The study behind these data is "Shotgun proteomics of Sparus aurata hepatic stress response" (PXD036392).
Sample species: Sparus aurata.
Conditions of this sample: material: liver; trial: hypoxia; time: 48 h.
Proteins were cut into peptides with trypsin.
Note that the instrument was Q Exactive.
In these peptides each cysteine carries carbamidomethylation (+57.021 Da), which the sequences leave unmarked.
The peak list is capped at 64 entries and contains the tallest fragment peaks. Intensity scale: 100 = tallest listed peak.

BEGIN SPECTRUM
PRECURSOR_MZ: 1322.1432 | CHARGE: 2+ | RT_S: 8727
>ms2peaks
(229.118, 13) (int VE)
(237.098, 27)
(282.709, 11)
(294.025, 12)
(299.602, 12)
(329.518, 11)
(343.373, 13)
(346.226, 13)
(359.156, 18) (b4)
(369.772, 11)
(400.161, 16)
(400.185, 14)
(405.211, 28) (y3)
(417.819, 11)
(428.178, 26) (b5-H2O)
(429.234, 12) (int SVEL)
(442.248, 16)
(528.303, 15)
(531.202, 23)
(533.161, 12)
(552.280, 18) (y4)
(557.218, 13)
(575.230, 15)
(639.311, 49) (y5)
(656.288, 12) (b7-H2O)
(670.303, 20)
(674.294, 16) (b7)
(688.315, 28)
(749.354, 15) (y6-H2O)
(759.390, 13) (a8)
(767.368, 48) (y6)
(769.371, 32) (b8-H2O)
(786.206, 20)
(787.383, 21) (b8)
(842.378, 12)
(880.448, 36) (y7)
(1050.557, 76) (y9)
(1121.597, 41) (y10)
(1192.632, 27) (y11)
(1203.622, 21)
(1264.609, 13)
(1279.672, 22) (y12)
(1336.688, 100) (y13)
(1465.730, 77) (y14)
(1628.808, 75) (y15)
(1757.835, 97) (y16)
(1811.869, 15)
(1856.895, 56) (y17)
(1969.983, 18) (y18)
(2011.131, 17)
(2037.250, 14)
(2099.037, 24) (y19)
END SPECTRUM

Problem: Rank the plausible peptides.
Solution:
  VSGDSVELVEYEGSAAGLIQSFTER (0.99)